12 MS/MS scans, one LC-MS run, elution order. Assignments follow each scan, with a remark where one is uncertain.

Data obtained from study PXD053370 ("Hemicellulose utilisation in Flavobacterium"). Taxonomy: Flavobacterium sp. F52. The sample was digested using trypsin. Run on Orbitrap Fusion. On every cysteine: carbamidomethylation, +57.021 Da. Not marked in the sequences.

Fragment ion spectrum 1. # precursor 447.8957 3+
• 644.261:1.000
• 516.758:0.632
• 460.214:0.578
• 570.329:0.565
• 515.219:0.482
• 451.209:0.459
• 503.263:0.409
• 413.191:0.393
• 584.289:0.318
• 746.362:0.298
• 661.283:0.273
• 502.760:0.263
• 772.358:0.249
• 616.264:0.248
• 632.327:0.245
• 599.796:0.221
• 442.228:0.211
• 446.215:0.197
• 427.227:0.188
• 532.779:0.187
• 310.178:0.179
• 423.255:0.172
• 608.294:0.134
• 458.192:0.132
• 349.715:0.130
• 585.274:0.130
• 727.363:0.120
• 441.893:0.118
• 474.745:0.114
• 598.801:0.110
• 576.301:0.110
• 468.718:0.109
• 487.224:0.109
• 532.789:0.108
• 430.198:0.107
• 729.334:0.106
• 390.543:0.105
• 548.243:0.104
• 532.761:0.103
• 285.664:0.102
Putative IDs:
#1 GDREGEKFIYK 99%
Calculated mass: 1340.6725 Da; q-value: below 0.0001
Peak assignments:
285.664,y4++
310.178,y2
349.715,y5++
423.255,y3
441.893,p-H2O+++
442.228,p-NH3+++
451.209,b8-H2O++
458.192,b4
460.214,b8++
487.224,a5
515.219,b5
516.758,b9++
570.329,y4
616.264,a6
644.261,b6
772.358,b7

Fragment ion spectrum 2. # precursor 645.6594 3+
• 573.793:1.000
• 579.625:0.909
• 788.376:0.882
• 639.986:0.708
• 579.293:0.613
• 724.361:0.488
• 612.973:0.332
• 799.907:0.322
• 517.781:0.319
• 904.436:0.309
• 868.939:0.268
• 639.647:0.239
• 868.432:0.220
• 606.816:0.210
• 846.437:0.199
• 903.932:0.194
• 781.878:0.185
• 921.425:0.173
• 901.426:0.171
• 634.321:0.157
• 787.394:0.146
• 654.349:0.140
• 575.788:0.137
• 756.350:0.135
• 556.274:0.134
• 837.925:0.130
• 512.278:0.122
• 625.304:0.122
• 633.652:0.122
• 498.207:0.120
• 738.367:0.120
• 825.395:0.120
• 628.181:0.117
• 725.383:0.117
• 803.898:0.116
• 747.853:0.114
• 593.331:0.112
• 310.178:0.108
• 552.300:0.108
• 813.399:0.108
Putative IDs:
#1 KAEELTDNPEQKELYK 90%
Calculated mass: 1933.9633 Da; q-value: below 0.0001
Peak assignments:
310.178,y2
517.781,y8++
552.300,y4
639.647,p-H2O+++
639.986,p-NH3+++
654.349,b6-H2O
725.383,int. PEQKEL
747.853,b13-H2O++
787.394,b7
803.898,y13++
813.399,b14++
868.432,y14++
868.939,y14++ M+1
901.426,b8
903.932,y15++
904.436,y15++ M+1

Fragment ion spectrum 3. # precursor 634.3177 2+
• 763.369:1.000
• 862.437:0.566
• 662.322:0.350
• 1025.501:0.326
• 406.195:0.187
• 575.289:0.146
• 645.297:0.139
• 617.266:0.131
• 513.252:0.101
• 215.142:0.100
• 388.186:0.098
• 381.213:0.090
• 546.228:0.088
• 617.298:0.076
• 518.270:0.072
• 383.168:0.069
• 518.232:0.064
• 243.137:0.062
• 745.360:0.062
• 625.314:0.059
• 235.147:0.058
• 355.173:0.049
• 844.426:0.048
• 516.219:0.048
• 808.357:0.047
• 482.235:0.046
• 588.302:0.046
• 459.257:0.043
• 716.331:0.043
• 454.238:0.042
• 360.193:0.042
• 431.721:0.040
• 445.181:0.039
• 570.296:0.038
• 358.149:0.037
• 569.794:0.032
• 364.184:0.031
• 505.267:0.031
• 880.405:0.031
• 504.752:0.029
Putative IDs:
#1 ELYVTSGHYAK 99%
Calculated mass: 1266.6245 Da; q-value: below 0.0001
Peak assignments:
215.142,a2
243.137,b2
358.149,int. GHY
364.184,y3-NH3
381.213,y3
383.168,int. TSGH
388.186,b3-H2O
406.195,b3
431.721,y8++
445.181,int. SGHY
505.267,b4
513.252,y9++
518.270,y4
569.794,y10++
570.296,y10++ M+1
575.289,y5
588.302,b5-H2O
625.314,p-H2O++
645.297,y6-NH3
662.322,y6
745.360,y7-H2O
763.369,y7
844.426,y8-H2O
862.437,y8
1025.501,y9

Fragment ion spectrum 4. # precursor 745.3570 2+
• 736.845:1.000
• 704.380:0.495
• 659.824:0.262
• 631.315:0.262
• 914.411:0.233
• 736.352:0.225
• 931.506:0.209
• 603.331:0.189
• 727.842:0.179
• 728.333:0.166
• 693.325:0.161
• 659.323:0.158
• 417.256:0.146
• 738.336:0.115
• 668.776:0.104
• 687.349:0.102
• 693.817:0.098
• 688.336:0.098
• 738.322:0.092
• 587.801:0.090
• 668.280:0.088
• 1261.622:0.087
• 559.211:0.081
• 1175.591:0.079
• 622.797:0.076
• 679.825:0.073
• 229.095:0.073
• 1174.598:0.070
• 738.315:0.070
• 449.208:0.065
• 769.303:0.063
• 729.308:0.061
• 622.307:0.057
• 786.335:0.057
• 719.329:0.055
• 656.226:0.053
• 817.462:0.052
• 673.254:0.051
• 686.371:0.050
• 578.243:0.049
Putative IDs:
#1 DYYTDKTNWRK 60%
Peak assignments:
603.331,y4
686.371,y5-H2O
687.349,y5-NH3
704.380,y5
736.352,p-H2O++
736.845,p-NH3++
769.303,b6-NH3
786.335,b6

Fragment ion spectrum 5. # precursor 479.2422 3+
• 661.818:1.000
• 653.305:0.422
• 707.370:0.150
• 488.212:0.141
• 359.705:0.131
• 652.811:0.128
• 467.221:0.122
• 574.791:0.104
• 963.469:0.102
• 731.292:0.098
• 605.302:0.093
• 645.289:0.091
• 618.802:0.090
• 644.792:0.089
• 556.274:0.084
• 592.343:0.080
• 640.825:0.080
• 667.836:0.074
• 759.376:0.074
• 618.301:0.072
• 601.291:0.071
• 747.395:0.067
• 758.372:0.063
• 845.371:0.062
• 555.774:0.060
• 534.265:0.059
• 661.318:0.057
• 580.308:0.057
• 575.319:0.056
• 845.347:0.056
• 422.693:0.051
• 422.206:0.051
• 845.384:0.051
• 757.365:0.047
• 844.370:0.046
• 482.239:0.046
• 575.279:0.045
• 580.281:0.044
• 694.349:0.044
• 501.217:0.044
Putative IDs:
#1 ISREDQDNFALK 90%
Calculated mass: 1434.7103 Da; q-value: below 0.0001
Peak assignments:
422.693,b7++
467.221,y8-NH3++
575.319,y5-NH3
592.343,y5
601.291,b5
618.301,y10++
618.802,y10++ M+1
652.811,y11-H2O++
653.305,y11-NH3++
661.818,y11++
707.370,y6
844.370,b7

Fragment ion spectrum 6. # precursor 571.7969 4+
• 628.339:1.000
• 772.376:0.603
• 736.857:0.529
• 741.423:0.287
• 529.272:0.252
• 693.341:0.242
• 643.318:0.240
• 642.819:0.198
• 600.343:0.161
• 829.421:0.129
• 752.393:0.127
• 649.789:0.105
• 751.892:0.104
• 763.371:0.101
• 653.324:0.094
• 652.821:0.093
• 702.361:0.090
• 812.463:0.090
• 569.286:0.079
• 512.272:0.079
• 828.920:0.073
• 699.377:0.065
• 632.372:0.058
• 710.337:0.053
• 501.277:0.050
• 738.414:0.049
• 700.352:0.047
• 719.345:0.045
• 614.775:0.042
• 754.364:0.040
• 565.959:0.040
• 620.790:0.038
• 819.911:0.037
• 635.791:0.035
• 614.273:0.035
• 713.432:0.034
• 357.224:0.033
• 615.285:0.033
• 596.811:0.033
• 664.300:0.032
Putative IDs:
#1 SVRGEVIASTFDREPQEHVK 90%
Calculated mass: 2283.1608 Da; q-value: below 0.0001
Peak assignments:
501.277,a5
529.272,b5
569.286,y9++
600.343,a6
628.339,b6
642.819,y10++
643.318,y10++ M+1
693.341,y11++
713.432,a7
736.857,y12++
741.423,b7
763.371,y13-H2O++
772.376,y13++
812.463,b8
819.911,y14-H2O++
828.920,y14++
829.421,y14++ M+1

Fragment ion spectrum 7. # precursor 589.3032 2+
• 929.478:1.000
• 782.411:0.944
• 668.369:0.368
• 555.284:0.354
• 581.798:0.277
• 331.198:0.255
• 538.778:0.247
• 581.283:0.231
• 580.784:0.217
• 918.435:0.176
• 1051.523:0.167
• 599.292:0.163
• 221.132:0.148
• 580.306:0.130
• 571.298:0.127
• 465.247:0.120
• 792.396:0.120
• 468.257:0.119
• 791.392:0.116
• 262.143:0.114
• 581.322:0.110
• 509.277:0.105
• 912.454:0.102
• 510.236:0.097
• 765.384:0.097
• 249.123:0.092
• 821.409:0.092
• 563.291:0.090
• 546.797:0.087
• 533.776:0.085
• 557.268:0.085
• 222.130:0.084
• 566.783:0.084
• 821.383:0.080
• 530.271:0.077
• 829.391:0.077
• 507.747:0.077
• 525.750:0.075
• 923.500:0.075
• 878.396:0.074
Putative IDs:
#1 TFFNLSHPSK 99%
Calculated mass: 1176.5928 Da; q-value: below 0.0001
Peak assignments:
221.132,a2
249.123,b2
331.198,y3
465.247,y8++
468.257,y4
507.747,b9-NH3++
510.236,b4
530.271,y9-NH3++
538.778,y9++
555.284,y5
580.306,p-H2O++
580.784,p-NH3++
581.283,p-NH3++ M+1
668.369,y6
765.384,y7-NH3
782.411,y7
829.391,b7-H2O
912.454,y8-NH3
929.478,y8

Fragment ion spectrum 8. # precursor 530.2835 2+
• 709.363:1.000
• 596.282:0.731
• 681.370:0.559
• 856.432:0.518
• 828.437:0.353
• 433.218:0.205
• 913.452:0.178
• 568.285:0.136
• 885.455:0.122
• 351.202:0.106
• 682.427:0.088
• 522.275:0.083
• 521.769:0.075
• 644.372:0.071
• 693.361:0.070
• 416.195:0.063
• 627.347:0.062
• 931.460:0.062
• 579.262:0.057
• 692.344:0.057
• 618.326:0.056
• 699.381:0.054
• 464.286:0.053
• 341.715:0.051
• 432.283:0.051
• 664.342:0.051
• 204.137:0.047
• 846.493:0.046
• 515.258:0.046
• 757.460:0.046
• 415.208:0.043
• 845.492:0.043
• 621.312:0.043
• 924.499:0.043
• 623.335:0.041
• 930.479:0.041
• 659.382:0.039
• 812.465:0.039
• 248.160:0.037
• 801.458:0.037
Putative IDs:
#1 RFEYLFGK 99%
Calculated mass: 1058.5549 Da; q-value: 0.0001
Peak assignments:
351.202,y3
415.208,b3-H2O
416.195,b3-NH3
433.218,b3
464.286,y4
521.769,p-NH3++
522.275,p-NH3++ M+1
568.285,a4
596.282,b4
627.347,y5
681.370,a5
692.344,b5-NH3
709.363,b5
828.437,a6
856.432,b6
885.455,y7-H2O
913.452,b7

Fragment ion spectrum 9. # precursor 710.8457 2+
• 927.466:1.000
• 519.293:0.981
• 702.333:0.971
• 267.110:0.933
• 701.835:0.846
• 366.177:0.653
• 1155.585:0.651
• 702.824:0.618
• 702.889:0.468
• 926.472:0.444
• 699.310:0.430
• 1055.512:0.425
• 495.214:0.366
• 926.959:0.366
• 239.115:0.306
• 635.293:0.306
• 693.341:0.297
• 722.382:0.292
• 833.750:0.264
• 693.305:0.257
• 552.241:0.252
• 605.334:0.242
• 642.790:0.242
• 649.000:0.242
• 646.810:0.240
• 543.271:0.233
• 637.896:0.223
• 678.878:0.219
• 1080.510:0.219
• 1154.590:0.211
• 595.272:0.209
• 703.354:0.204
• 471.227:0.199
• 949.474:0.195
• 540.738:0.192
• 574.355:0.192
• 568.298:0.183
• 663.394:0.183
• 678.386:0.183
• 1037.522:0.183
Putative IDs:
#1 HEVEGFFGTELR 90%
Calculated mass: 1419.6783 Da; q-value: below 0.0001
Peak assignments:
239.115,a2
267.110,b2
366.177,b3
495.214,b4
552.241,b5
699.310,b6
701.835,p-H2O++
702.333,p-NH3++
722.382,y6
926.472,y8
1055.512,y9
1154.590,y10

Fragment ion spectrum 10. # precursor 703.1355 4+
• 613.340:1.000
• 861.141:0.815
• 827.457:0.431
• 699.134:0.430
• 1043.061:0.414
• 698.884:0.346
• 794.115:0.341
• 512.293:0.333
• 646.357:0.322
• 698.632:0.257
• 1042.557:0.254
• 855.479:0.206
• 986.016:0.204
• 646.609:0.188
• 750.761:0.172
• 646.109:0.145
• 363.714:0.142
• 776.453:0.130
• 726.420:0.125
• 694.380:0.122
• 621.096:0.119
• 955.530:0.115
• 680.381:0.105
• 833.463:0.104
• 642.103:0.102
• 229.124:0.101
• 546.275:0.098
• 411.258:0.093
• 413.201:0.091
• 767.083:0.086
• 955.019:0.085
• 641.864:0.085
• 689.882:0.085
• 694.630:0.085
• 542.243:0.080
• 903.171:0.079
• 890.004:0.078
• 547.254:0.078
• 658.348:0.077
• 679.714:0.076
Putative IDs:
#1 DLTTETIKEIDAERLLELITTHVR 90%
Calculated mass: 2808.5233 Da; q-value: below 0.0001
Peak assignments:
363.714,y6++
413.201,b4-H2O
512.293,y4
542.243,b5-H2O
613.340,y5
646.109,y22++++
646.357,y22++++ M+1
646.609,y22++++ M+2
698.632,p-H2O++++
698.884,p-NH3++++
699.134,p-NH3++++ M+1
726.420,y6
750.761,y19+++
827.457,y21+++
833.463,y14++
861.141,y22+++
890.004,y15++
986.016,b17++
1042.557,b18++
1043.061,b18++ M+1

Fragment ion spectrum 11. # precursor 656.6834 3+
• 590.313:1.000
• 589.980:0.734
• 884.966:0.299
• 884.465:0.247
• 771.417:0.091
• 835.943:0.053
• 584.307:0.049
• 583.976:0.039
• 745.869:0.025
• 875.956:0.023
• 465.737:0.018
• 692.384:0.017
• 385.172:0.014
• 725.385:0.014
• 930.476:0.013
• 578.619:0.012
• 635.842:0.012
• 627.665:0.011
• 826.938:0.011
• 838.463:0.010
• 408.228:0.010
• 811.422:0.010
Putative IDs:
#1 SLPESAINLIDHTMSVLK 90%
Calculated mass: 1967.0398 Da; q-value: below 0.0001
Peak assignments:
408.228,y7++
465.737,y8++
589.980,y16+++
590.313,y16+++ M+1
635.842,y11++
692.384,y12++
771.417,y14++
826.938,y15-H2O++
835.943,y15++
875.956,y16-NH3++
884.465,y16++
884.966,y16++ M+1
930.476,y8

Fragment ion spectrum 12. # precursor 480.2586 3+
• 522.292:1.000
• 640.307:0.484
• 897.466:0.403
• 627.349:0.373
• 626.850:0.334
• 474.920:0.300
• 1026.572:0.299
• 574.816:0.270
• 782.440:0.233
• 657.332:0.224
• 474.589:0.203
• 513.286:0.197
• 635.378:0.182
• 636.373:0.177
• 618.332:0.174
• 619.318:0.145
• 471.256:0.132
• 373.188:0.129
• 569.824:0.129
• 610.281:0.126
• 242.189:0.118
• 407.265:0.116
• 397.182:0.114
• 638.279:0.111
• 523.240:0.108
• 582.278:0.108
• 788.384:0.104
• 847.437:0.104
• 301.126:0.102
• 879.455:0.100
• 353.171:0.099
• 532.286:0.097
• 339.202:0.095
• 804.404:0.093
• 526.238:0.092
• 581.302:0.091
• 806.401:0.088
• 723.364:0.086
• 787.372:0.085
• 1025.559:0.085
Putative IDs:
#1 WNIKDFIDFIK 99%
Calculated mass: 1437.7656 Da; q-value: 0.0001
Peak assignments:
301.126,b2
397.182,b3-NH3
407.265,y3
471.256,int. NIKD
474.589,p-NH3+++
474.920,p-NH3+++ M+1
513.286,y8++
522.292,y4
569.824,y9++
618.332,y10-NH3++
626.850,y10++
627.349,y10++ M+1
635.378,y5
640.307,b5-NH3
657.332,b5
782.440,y6
787.372,b6-NH3
804.404,b6
879.455,y7-H2O
897.466,y7
1025.559,y8